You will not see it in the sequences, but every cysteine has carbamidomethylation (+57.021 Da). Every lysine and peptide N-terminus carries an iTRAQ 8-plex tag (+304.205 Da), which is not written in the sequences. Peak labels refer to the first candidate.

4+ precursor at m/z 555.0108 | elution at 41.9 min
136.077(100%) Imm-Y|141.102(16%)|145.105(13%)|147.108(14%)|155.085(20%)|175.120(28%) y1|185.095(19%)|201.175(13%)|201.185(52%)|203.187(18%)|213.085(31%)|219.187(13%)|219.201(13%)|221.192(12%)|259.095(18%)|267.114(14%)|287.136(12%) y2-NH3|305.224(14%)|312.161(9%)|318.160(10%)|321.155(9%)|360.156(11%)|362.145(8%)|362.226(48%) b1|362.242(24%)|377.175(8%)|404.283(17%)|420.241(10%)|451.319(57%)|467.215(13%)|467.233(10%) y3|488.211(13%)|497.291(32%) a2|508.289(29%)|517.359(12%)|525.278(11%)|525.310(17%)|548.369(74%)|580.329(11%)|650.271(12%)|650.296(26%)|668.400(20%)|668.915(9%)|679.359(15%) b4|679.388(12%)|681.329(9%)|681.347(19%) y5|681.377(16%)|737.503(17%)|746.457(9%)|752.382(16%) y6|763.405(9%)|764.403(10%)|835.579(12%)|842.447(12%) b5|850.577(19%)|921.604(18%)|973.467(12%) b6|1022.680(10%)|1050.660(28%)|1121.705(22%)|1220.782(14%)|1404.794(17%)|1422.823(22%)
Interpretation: GYPGYMYTDLATIYER
Posterior probability: 90%
Competing matches: none
Modified residues: only the fixed ones
Matched intensity: 25%
Observed mass: 2216.014 Da
Residues whose order the peaks leave open: Y2-G4, Y7-L10, T12-I13, Y14-E15

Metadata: The sample is from Arachis hypogaea. Recorded for this sample: run type: fraction series; material: shell; extract: high-pH reversed-phase peptide fraction; itraq channels: mixed treatment conditions. Digestion: trypsin. Note that the instrument was TripleTOF 5600.